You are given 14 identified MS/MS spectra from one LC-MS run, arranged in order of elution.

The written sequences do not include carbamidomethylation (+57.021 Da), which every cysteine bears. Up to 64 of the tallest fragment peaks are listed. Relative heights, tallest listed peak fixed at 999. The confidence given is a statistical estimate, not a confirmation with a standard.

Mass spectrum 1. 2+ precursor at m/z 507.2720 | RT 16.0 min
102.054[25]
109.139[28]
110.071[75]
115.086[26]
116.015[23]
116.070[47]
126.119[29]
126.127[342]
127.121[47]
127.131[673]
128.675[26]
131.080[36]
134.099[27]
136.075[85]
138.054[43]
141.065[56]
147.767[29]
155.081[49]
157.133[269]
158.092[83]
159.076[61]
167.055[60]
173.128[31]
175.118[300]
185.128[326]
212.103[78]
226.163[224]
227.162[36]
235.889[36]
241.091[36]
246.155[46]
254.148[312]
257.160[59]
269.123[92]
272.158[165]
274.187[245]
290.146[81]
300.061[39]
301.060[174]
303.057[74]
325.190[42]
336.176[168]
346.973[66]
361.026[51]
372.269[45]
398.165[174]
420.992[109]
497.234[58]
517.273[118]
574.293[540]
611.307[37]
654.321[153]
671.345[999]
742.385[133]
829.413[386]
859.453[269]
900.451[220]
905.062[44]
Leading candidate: IASAPGGGEVR
Chance of being right: 0.99
Marked peaks:
m/z 671.345: y7
m/z 574.293: y6
m/z 829.413: y9
m/z 185.128: b2
m/z 254.148: b3-H2O
m/z 175.118: y1
m/z 157.133: a2
m/z 274.187: y2
m/z 900.451: y10
m/z 398.165: internal PGGGE
m/z 336.176: y7^2+
m/z 272.158: b3
m/z 654.321: y7-NH3
m/z 742.385: y8
m/z 517.273: y5
m/z 269.123: internal PGGG
m/z 158.092: y1-NH3
m/z 212.103: internal PGG
m/z 159.076: internal AS
m/z 257.160: y2-NH3
m/z 497.234: internal PGGGEV
m/z 141.065: internal AS-H2O
m/z 155.081: internal PG
m/z 131.080: internal AS-CO
m/z 102.054: imm. E

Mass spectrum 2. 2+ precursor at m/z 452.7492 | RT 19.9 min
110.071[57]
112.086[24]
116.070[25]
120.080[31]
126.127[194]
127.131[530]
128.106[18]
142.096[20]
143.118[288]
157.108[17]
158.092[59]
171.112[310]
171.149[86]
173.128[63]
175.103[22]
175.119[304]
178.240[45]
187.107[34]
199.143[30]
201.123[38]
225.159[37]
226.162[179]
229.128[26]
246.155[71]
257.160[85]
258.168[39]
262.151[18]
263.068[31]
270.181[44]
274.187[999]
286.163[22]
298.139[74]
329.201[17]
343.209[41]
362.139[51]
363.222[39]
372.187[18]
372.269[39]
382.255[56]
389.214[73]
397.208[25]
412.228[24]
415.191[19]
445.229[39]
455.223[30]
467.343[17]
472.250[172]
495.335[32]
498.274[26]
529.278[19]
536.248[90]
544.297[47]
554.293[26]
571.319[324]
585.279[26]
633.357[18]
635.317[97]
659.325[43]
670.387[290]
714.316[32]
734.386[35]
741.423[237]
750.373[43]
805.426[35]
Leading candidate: VAVVM(+15.99)DVR
Chance of being right: 0.99
Marked peaks:
m/z 274.187: y2
m/z 571.319: y5-CH4SO
m/z 171.112: b2
m/z 175.119: y1
m/z 670.387: y6-CH4SO
m/z 143.118: a2
m/z 741.423: y7-CH4SO
m/z 472.250: y4-CH4SO
m/z 635.317: y5
m/z 536.248: y4
m/z 171.149: internal VV-CO
m/z 257.160: y2-NH3
m/z 389.214: y3
m/z 158.092: y1-NH3
m/z 362.139: internal VM(+15.99)D
m/z 270.181: b3
m/z 734.386: y6
m/z 805.426: y7
m/z 263.068: internal M(+15.99)D
m/z 199.143: internal VV
m/z 498.274: b5-H2O
m/z 112.086: imm. R-NH3
m/z 372.187: y3-NH3
m/z 157.108: y1-H2O

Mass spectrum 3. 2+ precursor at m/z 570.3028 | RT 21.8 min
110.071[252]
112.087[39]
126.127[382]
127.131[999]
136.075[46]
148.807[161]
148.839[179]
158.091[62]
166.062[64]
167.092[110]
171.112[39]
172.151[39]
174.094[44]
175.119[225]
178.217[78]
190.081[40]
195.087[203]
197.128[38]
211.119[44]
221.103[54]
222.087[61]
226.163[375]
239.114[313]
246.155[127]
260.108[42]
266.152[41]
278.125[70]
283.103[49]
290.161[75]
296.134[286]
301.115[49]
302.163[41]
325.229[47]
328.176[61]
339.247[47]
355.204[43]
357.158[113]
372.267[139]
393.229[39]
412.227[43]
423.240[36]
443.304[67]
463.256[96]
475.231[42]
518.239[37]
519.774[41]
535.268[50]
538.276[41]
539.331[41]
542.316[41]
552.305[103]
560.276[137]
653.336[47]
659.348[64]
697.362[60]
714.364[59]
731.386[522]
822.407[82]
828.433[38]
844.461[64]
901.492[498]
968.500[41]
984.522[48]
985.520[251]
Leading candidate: THGLPVCVTR
Chance of being right: 0.99
Marked peaks:
m/z 731.386: y6
m/z 901.492: y8
m/z 239.114: b2
m/z 296.134: b3
m/z 110.071: imm. H
m/z 175.119: y1
m/z 357.158: internal PVC
m/z 278.125: b3-H2O
m/z 844.461: y7
m/z 158.091: y1-NH3
m/z 714.364: y6-NH3
m/z 221.103: b2-H2O
m/z 535.268: y4
m/z 211.119: a2
m/z 519.774: y9^2+
m/z 112.087: imm. R-NH3
m/z 518.239: y4-NH3

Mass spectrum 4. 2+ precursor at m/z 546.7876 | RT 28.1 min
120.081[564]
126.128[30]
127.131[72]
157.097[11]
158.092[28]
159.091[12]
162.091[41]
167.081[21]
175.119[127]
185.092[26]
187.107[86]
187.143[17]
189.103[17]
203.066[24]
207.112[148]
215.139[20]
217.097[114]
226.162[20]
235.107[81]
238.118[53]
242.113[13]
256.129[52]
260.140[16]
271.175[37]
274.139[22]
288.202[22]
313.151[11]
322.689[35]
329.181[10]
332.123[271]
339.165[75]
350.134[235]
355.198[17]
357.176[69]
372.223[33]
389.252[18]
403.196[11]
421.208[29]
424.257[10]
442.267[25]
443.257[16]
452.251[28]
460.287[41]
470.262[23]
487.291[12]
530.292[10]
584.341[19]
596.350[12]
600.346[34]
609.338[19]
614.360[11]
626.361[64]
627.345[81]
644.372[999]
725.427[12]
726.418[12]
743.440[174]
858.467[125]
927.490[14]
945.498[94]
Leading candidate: FSDVPSATLR
Chance of being right: 0.99
Marked peaks:
m/z 644.372: y6
m/z 120.081: imm. F
m/z 332.123: b3-H2O
m/z 350.134: b3
m/z 743.440: y7
m/z 207.112: a2
m/z 175.119: y1
m/z 858.467: y8
m/z 217.097: b2-H2O
m/z 945.498: y9
m/z 235.107: b2
m/z 627.345: y6-NH3
m/z 357.176: internal PSAT
m/z 626.361: y6-H2O
m/z 238.118: internal PSA-H2O
m/z 256.129: internal PSA
m/z 460.287: y4
m/z 271.175: y2-NH3
m/z 322.689: y6^2+
m/z 372.223: y7^2+
m/z 158.092: y1-NH3
m/z 185.092: internal PS
m/z 203.066: internal SD
m/z 470.262: internal PSATL
m/z 288.202: y2
m/z 167.081: internal PS-H2O
m/z 215.139: internal TL
m/z 389.252: y3
m/z 187.143: internal TL-CO
m/z 355.198: internal VPSA
m/z 443.257: y4-NH3
m/z 927.490: y9-H2O
m/z 726.418: y7-NH3
m/z 725.427: y7-H2O
m/z 157.097: internal PS-CO
m/z 530.292: y5-NH3

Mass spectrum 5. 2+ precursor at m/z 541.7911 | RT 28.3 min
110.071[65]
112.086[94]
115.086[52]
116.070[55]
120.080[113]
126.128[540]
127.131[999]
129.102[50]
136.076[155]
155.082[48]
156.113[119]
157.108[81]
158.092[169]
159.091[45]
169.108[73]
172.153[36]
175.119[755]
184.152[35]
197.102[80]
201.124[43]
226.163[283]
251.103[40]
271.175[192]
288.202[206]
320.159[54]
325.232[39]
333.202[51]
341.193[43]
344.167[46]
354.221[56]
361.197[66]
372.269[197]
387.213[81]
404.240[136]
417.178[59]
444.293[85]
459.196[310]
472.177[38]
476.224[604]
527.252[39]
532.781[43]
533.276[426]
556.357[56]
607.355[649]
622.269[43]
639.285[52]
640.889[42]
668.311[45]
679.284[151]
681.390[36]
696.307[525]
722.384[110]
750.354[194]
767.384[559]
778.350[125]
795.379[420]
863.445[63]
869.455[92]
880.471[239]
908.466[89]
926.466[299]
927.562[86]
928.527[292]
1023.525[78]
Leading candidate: RGFDYGVIR
Chance of being right: 0.99
Marked peaks:
m/z 175.119: y1
m/z 607.355: y5
m/z 476.224: b4
m/z 767.384: a7
m/z 696.307: b6
m/z 533.276: parent-NH3^2+
m/z 795.379: b7
m/z 459.196: b4-NH3
m/z 926.466: y8
m/z 880.471: a8
m/z 288.202: y2
m/z 271.175: y2-NH3
m/z 158.092: y1-NH3
m/z 136.076: imm. Y
m/z 679.284: b6-NH3
m/z 778.350: b7-NH3
m/z 120.080: imm. F
m/z 722.384: y6
m/z 112.086: imm. R-NH3
m/z 869.455: y7
m/z 908.466: b8
m/z 444.293: y4
m/z 157.108: y1-H2O
m/z 197.102: b2-NH3
m/z 361.197: b3
m/z 320.159: internal YGV
m/z 639.285: b5
m/z 333.202: a3
m/z 344.167: b3-NH3
m/z 668.311: a6
m/z 532.781: parent-H2O^2+
m/z 622.269: b5-NH3

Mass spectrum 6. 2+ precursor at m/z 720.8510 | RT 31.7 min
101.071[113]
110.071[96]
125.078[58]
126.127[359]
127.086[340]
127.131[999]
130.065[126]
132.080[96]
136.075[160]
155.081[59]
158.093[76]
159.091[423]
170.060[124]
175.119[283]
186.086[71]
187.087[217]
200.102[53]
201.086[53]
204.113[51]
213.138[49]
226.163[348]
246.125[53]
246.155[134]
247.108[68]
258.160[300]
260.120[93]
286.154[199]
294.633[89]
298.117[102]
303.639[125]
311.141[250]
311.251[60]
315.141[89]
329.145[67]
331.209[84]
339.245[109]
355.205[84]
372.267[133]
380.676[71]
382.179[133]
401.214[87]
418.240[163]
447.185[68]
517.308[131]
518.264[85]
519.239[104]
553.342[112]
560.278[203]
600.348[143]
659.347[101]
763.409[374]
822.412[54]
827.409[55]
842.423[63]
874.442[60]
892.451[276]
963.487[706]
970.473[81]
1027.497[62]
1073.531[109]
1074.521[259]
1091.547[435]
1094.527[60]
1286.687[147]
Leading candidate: VWQAEYM(+15.99)VSGVR
Chance of being right: 0.98
Marked peaks:
m/z 963.487: y9-CH4SO
m/z 1091.547: y10-CH4SO
m/z 159.091: imm. W
m/z 763.409: y7-CH4SO
m/z 258.160: a2
m/z 175.119: y1
m/z 892.451: y8-CH4SO
m/z 286.154: b2
m/z 418.240: y4
m/z 136.075: imm. Y
m/z 600.348: y6-CH4SO
m/z 517.308: y5
m/z 101.071: imm. Q
m/z 401.214: y4-NH3
m/z 331.209: y3
m/z 158.093: y1-NH3
m/z 827.409: y7

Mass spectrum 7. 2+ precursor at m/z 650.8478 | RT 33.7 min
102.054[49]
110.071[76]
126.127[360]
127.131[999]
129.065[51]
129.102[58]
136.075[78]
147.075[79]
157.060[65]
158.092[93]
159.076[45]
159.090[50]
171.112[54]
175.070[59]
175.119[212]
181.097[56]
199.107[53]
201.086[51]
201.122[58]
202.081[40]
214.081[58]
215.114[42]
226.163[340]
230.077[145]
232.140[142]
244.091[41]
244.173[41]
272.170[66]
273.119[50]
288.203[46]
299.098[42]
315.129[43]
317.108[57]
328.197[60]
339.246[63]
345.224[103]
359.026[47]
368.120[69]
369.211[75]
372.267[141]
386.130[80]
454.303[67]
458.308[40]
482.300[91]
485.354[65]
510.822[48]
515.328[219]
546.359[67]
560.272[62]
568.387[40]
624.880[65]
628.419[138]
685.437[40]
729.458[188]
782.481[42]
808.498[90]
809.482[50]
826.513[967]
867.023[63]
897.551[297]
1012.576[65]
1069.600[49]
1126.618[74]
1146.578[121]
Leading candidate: SSGGDAPTLGIIGR
Chance of being right: 0.99
Marked peaks:
m/z 826.513: y8
m/z 897.551: y9
m/z 515.328: y5
m/z 175.119: y1
m/z 729.458: y7
m/z 230.077: internal GGD
m/z 232.140: y2
m/z 628.419: y6
m/z 345.224: y3
m/z 158.092: y1-NH3
m/z 808.498: y8-H2O
m/z 386.130: b5-H2O
m/z 147.075: a2
m/z 369.211: internal PTLG
m/z 1126.618: y12
m/z 157.060: b2-H2O
m/z 1012.576: y10
m/z 328.197: y3-NH3
m/z 175.070: b2
m/z 214.081: b3-H2O
m/z 317.108: internal SGGD
m/z 181.097: internal PT-H2O
m/z 171.112: internal LG
m/z 199.107: internal PT
m/z 809.482: y8-NH3
m/z 1069.600: y11
m/z 215.114: y2-NH3
m/z 244.091: internal GDA
m/z 458.308: y4
m/z 202.081: internal SGG

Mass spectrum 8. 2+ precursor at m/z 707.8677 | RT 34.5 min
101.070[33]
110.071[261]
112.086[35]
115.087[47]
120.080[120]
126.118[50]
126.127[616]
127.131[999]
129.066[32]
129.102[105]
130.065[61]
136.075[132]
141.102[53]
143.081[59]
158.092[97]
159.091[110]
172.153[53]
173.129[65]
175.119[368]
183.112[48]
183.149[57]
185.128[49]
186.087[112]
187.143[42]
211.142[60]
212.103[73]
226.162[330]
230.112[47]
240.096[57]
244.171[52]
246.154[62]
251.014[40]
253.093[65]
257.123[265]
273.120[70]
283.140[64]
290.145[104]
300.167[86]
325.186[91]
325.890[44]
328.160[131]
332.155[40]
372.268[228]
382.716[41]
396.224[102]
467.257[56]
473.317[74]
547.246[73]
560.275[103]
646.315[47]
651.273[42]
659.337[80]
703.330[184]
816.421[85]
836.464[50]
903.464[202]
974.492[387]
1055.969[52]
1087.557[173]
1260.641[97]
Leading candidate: AANALASLGVGAEDR
Chance of being right: 0.99
Marked peaks:
m/z 974.492: y10
m/z 175.119: y1
m/z 257.123: b3
m/z 903.464: y9
m/z 703.330: y7
m/z 1087.557: y11
m/z 328.160: b4
m/z 290.145: y2
m/z 158.092: y1-NH3
m/z 300.167: a4
m/z 816.421: y8
m/z 547.246: y5
m/z 273.120: y2-NH3
m/z 143.081: b2
m/z 240.096: b3-NH3
m/z 115.087: a2
m/z 646.315: y6
m/z 112.086: imm. R-NH3

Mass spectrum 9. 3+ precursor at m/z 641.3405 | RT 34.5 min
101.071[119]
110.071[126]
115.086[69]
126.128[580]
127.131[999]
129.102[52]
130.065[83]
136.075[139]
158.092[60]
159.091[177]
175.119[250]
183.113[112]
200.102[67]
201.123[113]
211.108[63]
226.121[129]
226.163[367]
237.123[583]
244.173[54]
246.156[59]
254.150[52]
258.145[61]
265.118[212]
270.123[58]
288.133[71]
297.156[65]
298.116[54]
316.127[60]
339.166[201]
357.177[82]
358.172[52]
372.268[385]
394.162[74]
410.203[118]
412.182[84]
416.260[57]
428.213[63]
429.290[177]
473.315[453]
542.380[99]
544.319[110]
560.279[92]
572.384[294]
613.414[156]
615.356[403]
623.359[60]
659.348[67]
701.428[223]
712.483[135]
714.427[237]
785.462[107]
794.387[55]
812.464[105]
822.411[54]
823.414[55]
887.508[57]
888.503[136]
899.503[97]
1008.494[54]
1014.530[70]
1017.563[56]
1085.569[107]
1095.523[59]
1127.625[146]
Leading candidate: EVQAIAPQADNAVAQQLR
Chance of being right: 0.99
Marked peaks:
m/z 615.356: y5
m/z 175.119: y1
m/z 714.427: y6
m/z 339.166: b3-H2O
m/z 101.071: imm. Q
m/z 410.203: b4-H2O
m/z 201.123: a2
m/z 544.319: y4
m/z 785.462: y7
m/z 1085.569: y10
m/z 899.503: y8
m/z 412.182: internal PQAD
m/z 357.177: b3
m/z 1014.530: y9
m/z 297.156: internal APQ
m/z 428.213: b4
m/z 211.108: b2-H2O
m/z 158.092: y1-NH3
m/z 416.260: y3

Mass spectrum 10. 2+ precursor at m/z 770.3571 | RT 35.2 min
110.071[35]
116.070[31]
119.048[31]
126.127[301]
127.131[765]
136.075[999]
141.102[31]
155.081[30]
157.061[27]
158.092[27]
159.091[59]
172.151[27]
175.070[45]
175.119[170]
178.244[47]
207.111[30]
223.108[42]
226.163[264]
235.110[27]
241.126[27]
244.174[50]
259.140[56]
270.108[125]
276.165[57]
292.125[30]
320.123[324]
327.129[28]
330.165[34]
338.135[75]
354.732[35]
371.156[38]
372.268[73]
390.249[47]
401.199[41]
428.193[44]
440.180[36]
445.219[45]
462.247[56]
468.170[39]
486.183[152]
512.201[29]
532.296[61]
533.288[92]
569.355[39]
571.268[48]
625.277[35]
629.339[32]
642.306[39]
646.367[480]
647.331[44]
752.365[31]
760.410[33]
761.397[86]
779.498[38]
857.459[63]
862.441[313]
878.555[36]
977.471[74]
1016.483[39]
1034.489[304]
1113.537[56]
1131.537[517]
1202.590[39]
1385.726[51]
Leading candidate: SSYAPGDTDLAWTR
Chance of being right: 0.99
Marked peaks:
m/z 136.075: imm. Y
m/z 1131.537: y10
m/z 646.367: y5
m/z 320.123: b3-H2O
m/z 862.441: y7
m/z 1034.489: y9
m/z 175.119: y1
m/z 486.183: internal PGDTD
m/z 270.108: internal PGD
m/z 533.288: y4
m/z 761.397: y6
m/z 338.135: b3
m/z 977.471: y8
m/z 159.091: imm. W
m/z 276.165: y2
m/z 462.247: y3
m/z 259.140: y2-NH3
m/z 1113.537: y10-H2O
m/z 175.070: b2
m/z 445.219: y3-NH3
m/z 1202.590: y11
m/z 1016.483: y9-H2O
m/z 371.156: internal PGDT
m/z 330.165: internal TDL
m/z 629.339: y5-NH3
m/z 207.111: internal YA-CO
m/z 155.081: internal PG
m/z 158.092: y1-NH3
m/z 157.061: b2-H2O
m/z 235.110: internal YA

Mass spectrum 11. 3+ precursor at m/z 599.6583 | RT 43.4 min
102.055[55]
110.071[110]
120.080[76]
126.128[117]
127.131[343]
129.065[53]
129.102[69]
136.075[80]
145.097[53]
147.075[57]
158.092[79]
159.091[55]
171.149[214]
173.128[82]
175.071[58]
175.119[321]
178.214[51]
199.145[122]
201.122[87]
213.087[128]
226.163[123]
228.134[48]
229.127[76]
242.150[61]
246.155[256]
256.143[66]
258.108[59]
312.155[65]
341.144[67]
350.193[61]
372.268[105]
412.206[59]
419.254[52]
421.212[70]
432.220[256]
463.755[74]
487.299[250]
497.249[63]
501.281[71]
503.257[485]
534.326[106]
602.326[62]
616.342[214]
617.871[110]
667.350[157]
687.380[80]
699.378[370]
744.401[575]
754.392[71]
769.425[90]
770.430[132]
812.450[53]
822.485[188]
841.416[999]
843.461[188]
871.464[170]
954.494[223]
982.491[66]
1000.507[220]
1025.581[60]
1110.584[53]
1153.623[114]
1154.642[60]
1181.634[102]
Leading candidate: SSGIRPQDIVGAIAGEAR
Chance of being right: 0.99
Marked peaks:
m/z 841.416: b8
m/z 744.401: y8
m/z 503.257: y5
m/z 175.119: y1
m/z 432.220: y4
m/z 246.155: y2
m/z 954.494: b9
m/z 616.342: y6
m/z 843.461: y9
m/z 1181.634: b12
m/z 687.380: y7
m/z 158.092: y1-NH3
m/z 229.127: y2-NH3
m/z 501.281: b5
m/z 421.212: b8^2+
m/z 341.144: internal PQD
m/z 497.249: internal RPQD
m/z 242.150: internal GAI
m/z 412.206: b8-H2O^2+
m/z 258.108: internal AGE
m/z 175.071: b2
m/z 147.075: a2
m/z 102.055: imm. E
m/z 129.065: internal GA
m/z 1110.584: b11
m/z 228.134: internal VGA

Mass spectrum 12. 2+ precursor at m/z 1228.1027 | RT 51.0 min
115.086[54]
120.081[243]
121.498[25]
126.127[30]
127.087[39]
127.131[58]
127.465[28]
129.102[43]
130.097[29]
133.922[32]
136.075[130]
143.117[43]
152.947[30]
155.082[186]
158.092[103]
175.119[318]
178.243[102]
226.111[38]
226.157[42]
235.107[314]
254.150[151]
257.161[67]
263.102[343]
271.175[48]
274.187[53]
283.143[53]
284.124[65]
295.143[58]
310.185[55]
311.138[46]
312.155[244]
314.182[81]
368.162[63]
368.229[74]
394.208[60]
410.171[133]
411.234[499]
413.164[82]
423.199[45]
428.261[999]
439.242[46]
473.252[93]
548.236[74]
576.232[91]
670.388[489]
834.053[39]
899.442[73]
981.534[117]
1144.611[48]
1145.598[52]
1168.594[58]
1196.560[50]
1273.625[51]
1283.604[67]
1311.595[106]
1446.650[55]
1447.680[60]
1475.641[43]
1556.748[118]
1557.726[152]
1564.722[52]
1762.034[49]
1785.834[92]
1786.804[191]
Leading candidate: DFFYGLRPGEEYPVDLEPGVR
Chance of being right: 0.99
Marked peaks:
m/z 428.261: y4
m/z 411.234: y4-NH3
m/z 670.388: y6
m/z 263.102: b2
m/z 175.119: y1
m/z 235.107: a2
m/z 312.155: internal PVD
m/z 120.081: imm. F
m/z 155.082: internal PG
m/z 254.150: internal PGV
m/z 410.171: b3
m/z 136.075: imm. Y
m/z 1556.748: y14
m/z 981.534: y9
m/z 1311.595: b11
m/z 158.092: y1-NH3
m/z 576.232: internal PGEEY
m/z 413.164: internal PGEE
m/z 314.182: y3-NH3
m/z 899.442: b7
m/z 1283.604: a11
m/z 257.161: y2-NH3
m/z 284.124: internal PGE
m/z 368.162: internal FYG
m/z 295.143: internal FF
m/z 274.187: y2
m/z 283.143: internal FY-CO
m/z 1273.625: y11
m/z 1144.611: y10
m/z 311.138: internal FY
m/z 127.087: internal PG-CO

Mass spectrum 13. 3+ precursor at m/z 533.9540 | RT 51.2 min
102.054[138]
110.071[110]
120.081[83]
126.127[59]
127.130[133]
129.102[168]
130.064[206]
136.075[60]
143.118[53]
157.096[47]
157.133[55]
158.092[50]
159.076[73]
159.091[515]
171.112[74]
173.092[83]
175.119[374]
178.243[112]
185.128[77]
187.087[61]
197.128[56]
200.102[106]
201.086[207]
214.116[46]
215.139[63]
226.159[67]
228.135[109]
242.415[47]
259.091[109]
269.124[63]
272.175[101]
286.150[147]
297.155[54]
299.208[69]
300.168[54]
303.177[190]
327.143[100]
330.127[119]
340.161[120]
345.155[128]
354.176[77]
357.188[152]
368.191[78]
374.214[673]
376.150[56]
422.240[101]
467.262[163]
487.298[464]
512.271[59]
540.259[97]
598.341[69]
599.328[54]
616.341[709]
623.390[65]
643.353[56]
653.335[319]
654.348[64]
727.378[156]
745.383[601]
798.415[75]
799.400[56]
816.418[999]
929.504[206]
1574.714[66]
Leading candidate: LGGVGTWLAEEIAQR
Chance of being right: 0.99
Marked peaks:
m/z 816.418: y7
m/z 616.341: y5
m/z 374.214: y3
m/z 745.383: y6
m/z 159.091: imm. W
m/z 487.298: y4
m/z 175.119: y1
m/z 653.335: b7-H2O
m/z 201.086: internal AE
m/z 929.504: y8
m/z 303.177: y2
m/z 129.102: internal GV-CO
m/z 467.262: b6-H2O
m/z 727.378: y6-H2O
m/z 357.188: y3-NH3
m/z 286.150: y2-NH3
m/z 102.054: imm. E
m/z 345.155: internal GTW
m/z 330.127: internal AEE
m/z 228.135: b3
m/z 259.091: internal EE
m/z 200.102: internal AQ
m/z 272.175: internal WL-CO
m/z 327.143: internal GTW-H2O
m/z 173.092: internal AE-CO
m/z 185.128: internal LA
m/z 798.415: y7-H2O
m/z 171.112: b2
m/z 159.076: internal GT
m/z 799.400: y7-NH3
m/z 157.133: internal LA-CO
m/z 300.168: internal WL
m/z 143.118: a2
m/z 158.092: y1-NH3
m/z 157.096: internal GV
m/z 214.116: internal GGV

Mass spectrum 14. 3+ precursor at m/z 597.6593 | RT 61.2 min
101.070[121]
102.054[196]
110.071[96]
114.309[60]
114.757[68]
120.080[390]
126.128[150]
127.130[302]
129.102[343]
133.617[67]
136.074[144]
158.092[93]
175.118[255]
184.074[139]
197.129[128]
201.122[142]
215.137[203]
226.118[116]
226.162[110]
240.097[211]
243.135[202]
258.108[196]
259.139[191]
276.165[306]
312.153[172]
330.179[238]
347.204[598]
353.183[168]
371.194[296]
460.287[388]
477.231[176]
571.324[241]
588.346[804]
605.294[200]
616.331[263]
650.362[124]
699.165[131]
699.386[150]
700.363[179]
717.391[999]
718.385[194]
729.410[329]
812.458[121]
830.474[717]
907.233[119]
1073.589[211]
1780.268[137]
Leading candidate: FSLEQIGSVLEQLATR
Chance of being right: 0.99
Marked peaks:
m/z 717.391: y6
m/z 588.346: y5
m/z 830.474: y7
m/z 347.204: y3
m/z 120.080: imm. F
m/z 460.287: y4
m/z 276.165: y2
m/z 371.194: internal LEQ
m/z 175.118: y1
m/z 571.324: y5-NH3
m/z 330.179: b3-H2O
m/z 240.097: internal EQ-H2O
m/z 1073.589: y10
m/z 215.137: internal LE-CO
m/z 243.135: internal LE
m/z 605.294: b5
m/z 102.054: imm. E
m/z 258.108: internal EQ
m/z 718.385: b6
m/z 259.139: y2-NH3
m/z 700.363: b6-H2O
m/z 477.231: b4
m/z 353.183: internal LEQ-H2O
m/z 699.386: y6-H2O
m/z 201.122: internal SL
m/z 812.458: y7-H2O
m/z 101.070: imm. Q
m/z 158.092: y1-NH3

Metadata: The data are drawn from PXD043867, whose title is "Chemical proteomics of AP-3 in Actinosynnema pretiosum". Sample from Actinosynnema pretiosum. Protein digestion was performed with trypsin. MS/MS on Orbitrap Fusion Lumos, fragmentation by HCD.